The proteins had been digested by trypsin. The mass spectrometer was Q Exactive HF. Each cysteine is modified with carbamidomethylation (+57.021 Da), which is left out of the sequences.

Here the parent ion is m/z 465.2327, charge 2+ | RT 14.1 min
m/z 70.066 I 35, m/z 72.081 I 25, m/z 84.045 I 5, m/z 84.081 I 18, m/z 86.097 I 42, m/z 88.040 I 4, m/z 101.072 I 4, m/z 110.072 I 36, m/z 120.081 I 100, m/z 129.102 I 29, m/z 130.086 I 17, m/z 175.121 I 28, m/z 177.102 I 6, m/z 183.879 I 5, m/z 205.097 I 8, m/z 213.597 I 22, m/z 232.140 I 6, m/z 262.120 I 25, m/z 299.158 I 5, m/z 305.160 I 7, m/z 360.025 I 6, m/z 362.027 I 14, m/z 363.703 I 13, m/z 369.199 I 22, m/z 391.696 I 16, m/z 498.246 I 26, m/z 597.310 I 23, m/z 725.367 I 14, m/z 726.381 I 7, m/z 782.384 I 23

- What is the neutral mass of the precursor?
  M = (m/z − 1.00728) × 2 = 928.451 Da.

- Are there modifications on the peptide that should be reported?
  No, there is none to report.

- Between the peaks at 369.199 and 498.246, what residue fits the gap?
  The interval measures 129.047 and matches glutamate (E), residue mass 129.043.

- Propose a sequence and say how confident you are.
  FGGAVEHGR (99%)

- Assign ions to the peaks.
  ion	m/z
immonium F	120.081
immonium H	110.072
y(1)	175.121
y(4)	498.246
b(3)	262.120
immonium V	72.081
y(8)	782.384
y(5)	597.310
y(3)	369.199
y(8)²⁺	391.696
y(7)	725.367
b(2)	205.097
y(2)	232.140
a(2)	177.102
y(5)²⁺	299.158
immonium E-H2O	84.045

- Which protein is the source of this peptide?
  2-oxo-4-hydroxy-4-carboxy-5-ureidoimidazoline decarboxylase (DPMN_123079, A0A9D4JR63), residues 22 to 30.

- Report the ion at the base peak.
  That's immonium F at m/z 120.081, in other words the immonium ion of phenylalanine.